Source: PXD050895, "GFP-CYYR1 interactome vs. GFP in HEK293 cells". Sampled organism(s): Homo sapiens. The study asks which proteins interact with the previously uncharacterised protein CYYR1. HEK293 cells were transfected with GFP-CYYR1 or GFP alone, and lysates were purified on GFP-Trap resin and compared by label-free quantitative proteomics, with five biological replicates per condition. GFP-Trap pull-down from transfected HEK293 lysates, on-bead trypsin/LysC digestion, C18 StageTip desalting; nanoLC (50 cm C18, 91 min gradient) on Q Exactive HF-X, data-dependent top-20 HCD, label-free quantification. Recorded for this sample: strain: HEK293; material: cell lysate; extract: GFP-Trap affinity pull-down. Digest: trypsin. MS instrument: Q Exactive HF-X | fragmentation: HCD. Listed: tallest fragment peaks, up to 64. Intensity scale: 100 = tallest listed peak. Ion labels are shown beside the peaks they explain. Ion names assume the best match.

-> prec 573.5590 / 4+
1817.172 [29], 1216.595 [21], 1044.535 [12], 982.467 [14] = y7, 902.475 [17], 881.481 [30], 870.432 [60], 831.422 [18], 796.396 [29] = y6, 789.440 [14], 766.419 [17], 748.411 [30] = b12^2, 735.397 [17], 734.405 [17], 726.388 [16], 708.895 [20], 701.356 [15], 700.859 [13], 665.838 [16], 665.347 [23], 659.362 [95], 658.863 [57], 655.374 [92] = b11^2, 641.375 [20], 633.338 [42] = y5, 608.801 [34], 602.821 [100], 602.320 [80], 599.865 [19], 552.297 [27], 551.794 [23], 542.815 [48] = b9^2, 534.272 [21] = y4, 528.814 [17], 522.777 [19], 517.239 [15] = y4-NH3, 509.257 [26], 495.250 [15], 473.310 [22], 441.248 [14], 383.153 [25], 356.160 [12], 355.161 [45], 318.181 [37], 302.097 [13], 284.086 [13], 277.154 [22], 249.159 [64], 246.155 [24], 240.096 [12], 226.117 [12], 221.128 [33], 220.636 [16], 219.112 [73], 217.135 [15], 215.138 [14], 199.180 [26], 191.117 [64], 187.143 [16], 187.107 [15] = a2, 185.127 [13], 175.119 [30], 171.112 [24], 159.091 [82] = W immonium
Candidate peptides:
  DVIRRPTFVPQWYVQQMK	90%
Mods: none
Chemical formula: C106H163N29O26S
Precursor mass error: +1.1 ppm
Matched intensity: 20%
Bonds covered: 5 of 17
Protein: Zinc finger CCCH-type antiviral protein 1 (ZC3HAV1, Q7Z2W4)
Protein's organism: Homo sapiens
Residues the ladder does not order: D1-V9, P10-Q11, Q15-K18